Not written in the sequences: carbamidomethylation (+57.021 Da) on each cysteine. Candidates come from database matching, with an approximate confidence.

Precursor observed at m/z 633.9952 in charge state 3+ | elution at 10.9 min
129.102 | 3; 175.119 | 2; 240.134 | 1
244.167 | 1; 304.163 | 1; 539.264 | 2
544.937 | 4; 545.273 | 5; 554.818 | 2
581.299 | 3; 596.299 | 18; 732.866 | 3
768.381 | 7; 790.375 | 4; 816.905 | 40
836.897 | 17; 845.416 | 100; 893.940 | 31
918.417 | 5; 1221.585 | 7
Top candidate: LPGPASRPEGTQQYKDR
Confidence: 99%
Modifications: none
Elemental formula: C81H130N26O27
Calculated monoisotopic mass: 1898.9599 Da
Precursor mass error: +2.0 ppm
Intensity explained: 92%
Bond coverage: 9 of 16
Residues the ladder does not order: S6-R7, P8-Q12, Y14-D16
What each peak is: 175.119 = y1 | 544.937 = y14^3 | 545.273 = y14^3 isotope | 581.299 = y4 | 596.299 = b12^2 | 732.866 = y12^2 | 768.381 = y13^2 | 816.905 = y14^2 | 836.897 = y15-NH3^2 | 845.416 = y15^2 | 893.940 = y16^2 | 1221.585 = y10

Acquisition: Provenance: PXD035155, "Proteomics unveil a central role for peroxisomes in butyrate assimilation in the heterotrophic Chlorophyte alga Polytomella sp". Organism of origin: Polytomella sp. SAG 198.80. Sample conditions: strain: SAG 198.80; material: cells; medium: HBP medium with butyrate (1 gC/L); time: exponential growth phase. Protease: trypsin. Spectra were acquired on Q Exactive HF.